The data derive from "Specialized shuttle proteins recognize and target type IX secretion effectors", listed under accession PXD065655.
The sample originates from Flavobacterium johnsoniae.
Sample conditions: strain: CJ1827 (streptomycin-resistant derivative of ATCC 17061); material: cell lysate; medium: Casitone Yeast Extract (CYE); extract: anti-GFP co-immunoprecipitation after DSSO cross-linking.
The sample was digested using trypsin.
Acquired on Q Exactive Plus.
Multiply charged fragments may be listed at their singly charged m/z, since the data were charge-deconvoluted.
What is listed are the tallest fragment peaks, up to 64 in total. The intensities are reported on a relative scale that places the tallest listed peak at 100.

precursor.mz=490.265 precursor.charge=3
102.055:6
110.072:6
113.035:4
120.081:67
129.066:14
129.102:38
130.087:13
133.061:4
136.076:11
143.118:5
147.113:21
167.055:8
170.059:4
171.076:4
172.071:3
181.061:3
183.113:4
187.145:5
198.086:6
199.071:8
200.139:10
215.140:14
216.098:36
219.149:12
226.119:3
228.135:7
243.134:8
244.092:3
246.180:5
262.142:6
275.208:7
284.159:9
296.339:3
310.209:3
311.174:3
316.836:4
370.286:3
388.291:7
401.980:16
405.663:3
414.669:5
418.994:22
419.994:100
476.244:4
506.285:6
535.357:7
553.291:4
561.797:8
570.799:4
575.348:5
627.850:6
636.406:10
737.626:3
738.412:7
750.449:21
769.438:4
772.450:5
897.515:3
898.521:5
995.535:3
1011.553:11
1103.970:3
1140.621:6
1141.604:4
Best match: TNIENFNTFLKK
Confidence in the match: 0.99
Lower-ranked matches: none found
Elemental formula: C67H105N17O20; Calculated mass: 1467.7722 Da; Share of listed intensity explained: 44%; Backbone bonds with an ion: 10 of 11; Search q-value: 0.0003; From protein: DUF4348 domain-containing protein (Fjoh_2932, A5FFR7); Species: Flavobacterium johnsoniae
What each peak is:
y1: 147.113
y2: 275.208
y3: 388.291
y4: 535.357
y5: 636.406
y6: 750.449
y7: 897.515
y8: 1011.553
y8²⁺: 506.285
y9: 1140.621
y9²⁺: 570.799
b2: 216.098
y1-H2O: 129.102
y1-NH3: 130.087
y9-H2O²⁺: 561.797
b2-H2O: 198.086
b2-NH3: 199.071
b3-H2O: 311.174
E immonium: 102.055
F immonium: 120.081